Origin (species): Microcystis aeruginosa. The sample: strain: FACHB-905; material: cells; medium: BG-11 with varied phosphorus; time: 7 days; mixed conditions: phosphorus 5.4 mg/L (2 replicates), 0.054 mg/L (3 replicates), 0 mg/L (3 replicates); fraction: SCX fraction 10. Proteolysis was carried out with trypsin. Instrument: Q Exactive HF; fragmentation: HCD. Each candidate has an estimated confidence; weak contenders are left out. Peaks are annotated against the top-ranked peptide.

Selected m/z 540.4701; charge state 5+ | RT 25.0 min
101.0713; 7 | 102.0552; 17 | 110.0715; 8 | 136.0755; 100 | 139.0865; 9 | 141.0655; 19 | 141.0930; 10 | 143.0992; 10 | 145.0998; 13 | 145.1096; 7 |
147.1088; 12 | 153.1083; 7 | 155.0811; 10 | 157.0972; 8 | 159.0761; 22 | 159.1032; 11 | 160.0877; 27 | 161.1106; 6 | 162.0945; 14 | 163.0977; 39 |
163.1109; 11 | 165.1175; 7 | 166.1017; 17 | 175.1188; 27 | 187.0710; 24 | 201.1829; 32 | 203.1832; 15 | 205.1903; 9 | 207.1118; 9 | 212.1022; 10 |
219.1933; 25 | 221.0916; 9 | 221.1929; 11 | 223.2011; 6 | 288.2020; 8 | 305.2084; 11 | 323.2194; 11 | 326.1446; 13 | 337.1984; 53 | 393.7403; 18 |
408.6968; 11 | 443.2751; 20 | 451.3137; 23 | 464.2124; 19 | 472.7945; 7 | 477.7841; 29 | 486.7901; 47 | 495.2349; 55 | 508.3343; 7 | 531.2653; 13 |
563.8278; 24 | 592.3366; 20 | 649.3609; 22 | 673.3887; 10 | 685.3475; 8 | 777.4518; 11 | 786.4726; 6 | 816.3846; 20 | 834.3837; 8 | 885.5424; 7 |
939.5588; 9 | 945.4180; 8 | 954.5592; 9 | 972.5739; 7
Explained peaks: {"y1 +R": 175.1188, "y2 +L": 288.2020, "b3 +[iTRAQ8plex]-RPD": 673.3887, "b3²⁺": 337.1984, "b4 +I": 786.4726, "b4²⁺": 393.7403, "b5 +V": 885.5424, "b5²⁺": 443.2751, "b6 +S": 972.5739, "b6²⁺": 486.7901, "b8²⁺ +PG": 563.8278, "b9²⁺ +G": 592.3366, "b10²⁺ +N": 649.3609, "y4-H2O": 531.2653, "b6-H2O": 954.5592, "b6-H2O²⁺": 477.7841, "int. PGG": 212.1022, "int. PGGN": 326.1446, "immonium E": 102.0552, "immonium Y": 136.0755}
Interpretation: [iTRAQ8plex]-RPDIVSPGGNAYGEEMTATC[Carbamidomethyl]LR
Assignment confidence: 90%
Next best: n/a
Modified residues: an iTRAQ 8-plex tag on the N-terminus and carbamidomethylation on C20
Molecular formula: C106[13C]7H184N33[15N]O38S2
Calculated monoisotopic mass: 2697.3157 Da
Mass error: -0.6 ppm
Explained intensity: 43%
Source protein: Allophycocyanin alpha chain (apcA, B0JRU9)
Residues: 62-83
Taxon: Microcystis aeruginosa